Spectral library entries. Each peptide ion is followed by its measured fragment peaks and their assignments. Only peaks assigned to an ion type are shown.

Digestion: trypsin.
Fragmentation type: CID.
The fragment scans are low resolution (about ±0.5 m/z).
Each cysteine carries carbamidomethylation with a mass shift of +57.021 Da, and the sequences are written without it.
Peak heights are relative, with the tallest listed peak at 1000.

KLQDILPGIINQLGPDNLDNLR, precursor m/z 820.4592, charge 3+
peak_mz: 489.83 y: 61 ann: b9²⁺
peak_mz: 507.37 y: 210 ann: y9²⁺
peak_mz: 517.11 y: 120 ann: y4
peak_mz: 563.81 y: 199 ann: y10²⁺
peak_mz: 598.19 y: 169 ann: b5
peak_mz: 599.19 y: 69 ann: b5+i
peak_mz: 603.11 y: 83 ann: b11²⁺
peak_mz: 667.45 y: 354 ann: b12²⁺
peak_mz: 684.94 y: 142 ann: y12²⁺
peak_mz: 711.29 y: 415 ann: b6
peak_mz: 724.08 y: 1000 ann: b13²⁺
peak_mz: 741.40 y: 75 ann: y13²⁺
peak_mz: 744.13 y: 206 ann: y6
peak_mz: 752.56 y: 454 ann: b14²⁺
peak_mz: 865.35 y: 69 ann: b8
peak_mz: 875.05 y: 476 ann: y16²⁺
peak_mz: 931.67 y: 213 ann: y17²⁺
peak_mz: 956.38 y: 368 ann: y8
peak_mz: 957.31 y: 251 ann: y8+i
peak_mz: 972.06 y: 176 ann: b18²⁺
peak_mz: 978.41 y: 129 ann: b9
peak_mz: 1013.34 y: 870 ann: y9
peak_mz: 1014.34 y: 559 ann: y9+i
peak_mz: 1086.95 y: 85 ann: b20²⁺
peak_mz: 1126.40 y: 154 ann: y10
peak_mz: 1127.44 y: 100 ann: y10+i
peak_mz: 1143.18 y: 258 ann: b21²⁺
peak_mz: 1446.61 y: 82 ann: b13
peak_mz: 1503.70 y: 71 ann: b14
Confidence: confident

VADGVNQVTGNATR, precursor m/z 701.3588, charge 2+
peak_mz: 286.21 y: 64 ann: b3
peak_mz: 461.09 y: 75 ann: y4
peak_mz: 518.12 y: 123 ann: y5
peak_mz: 619.27 y: 421 ann: y6
peak_mz: 620.30 y: 112 ann: y6+i
peak_mz: 684.31 y: 1000 ann: b7
peak_mz: 692.41 y: 980 ann: p-H2O²⁺
peak_mz: 718.34 y: 154 ann: y7
peak_mz: 783.35 y: 65 ann: b8
peak_mz: 846.36 y: 82 ann: y8
peak_mz: 960.61 y: 231 ann: y9
Confidence: confident